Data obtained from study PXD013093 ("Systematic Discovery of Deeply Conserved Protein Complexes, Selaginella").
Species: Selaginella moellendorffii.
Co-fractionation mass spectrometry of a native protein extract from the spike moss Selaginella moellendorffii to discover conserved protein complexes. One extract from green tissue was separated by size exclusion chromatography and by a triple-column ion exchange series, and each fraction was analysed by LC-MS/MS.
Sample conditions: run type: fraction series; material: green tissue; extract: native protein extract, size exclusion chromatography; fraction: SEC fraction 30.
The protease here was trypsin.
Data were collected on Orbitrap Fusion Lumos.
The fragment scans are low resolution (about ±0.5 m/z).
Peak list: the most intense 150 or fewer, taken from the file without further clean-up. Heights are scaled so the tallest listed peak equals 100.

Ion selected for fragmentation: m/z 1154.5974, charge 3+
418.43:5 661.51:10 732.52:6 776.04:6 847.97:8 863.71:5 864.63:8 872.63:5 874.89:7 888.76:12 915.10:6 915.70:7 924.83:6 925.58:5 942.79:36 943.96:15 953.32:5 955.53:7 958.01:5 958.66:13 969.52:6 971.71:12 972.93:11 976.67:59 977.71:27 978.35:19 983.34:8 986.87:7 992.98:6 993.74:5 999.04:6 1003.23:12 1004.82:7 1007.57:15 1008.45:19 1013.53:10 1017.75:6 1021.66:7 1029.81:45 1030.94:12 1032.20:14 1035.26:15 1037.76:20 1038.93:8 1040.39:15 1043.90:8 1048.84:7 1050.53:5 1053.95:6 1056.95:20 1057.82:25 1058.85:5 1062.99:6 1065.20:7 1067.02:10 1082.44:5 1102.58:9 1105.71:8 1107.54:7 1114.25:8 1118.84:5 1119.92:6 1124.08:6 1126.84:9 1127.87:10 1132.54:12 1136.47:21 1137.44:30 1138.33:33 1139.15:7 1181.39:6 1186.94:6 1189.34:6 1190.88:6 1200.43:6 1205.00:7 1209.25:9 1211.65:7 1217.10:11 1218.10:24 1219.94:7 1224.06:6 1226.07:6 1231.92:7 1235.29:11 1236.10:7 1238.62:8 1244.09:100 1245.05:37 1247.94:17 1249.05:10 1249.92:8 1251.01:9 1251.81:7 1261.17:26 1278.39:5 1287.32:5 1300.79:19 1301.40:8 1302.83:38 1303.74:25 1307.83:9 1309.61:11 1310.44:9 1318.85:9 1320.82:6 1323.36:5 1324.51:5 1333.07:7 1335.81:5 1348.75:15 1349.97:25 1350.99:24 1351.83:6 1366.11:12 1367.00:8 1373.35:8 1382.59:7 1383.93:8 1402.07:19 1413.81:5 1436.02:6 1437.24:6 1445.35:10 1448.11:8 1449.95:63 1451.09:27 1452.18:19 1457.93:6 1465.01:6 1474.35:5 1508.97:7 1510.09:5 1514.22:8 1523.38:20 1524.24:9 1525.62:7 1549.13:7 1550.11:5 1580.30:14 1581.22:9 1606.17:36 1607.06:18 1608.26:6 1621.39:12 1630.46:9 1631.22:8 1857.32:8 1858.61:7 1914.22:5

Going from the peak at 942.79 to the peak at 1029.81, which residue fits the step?
Observed difference: 87.02. Matching residue: serine (S). Residue mass: 87.03.

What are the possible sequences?
1. DKVEVEYLPLYSSYGIGVTTW(diox)SPLASGVLTGK: strong

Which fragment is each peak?
418.43 (y4), 661.51 (y7 +SGV), 732.52 (y8 +A), 942.79 (y10 +PL), 1029.81 (y11 +S), 1247.94 (y12 +W(diox)), 1449.95 (y14 +TT), 1549.13 (y15 +V), 1606.17 (y16 +G), 888.76 (y18²⁺ +GI), 1244.09 (y24²⁺), 976.67 (b8), 1349.97 (b11 +PLY), 872.63 (b15²⁺), 1914.22 (b17 +IG), 1309.61 (b23²⁺), 1366.11 (b24²⁺ +L), 924.83 (y10-H2O), 958.66 (b8-H2O), 943.96 (y10 isotope), 977.71 (b8 isotope), 1030.94 (y11 isotope), 1249.05 (y12 isotope), 1350.99 (b11 isotope), 1451.09 (y14 isotope), 1550.11 (y15 isotope), 1607.06 (y16 isotope)

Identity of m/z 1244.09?
The ion at m/z 1244.09 is y24²⁺, corresponding to the last 24 residues (PLYSSYGIGVTTWSPLASGVLTGK), charge 2+.

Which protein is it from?
Probable voltage-gated potassium channel subunit beta (SELMODRAFT_231617, D8RAQ6), residues 187 to 218.

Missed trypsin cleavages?
Number missed: 1, directly after K2.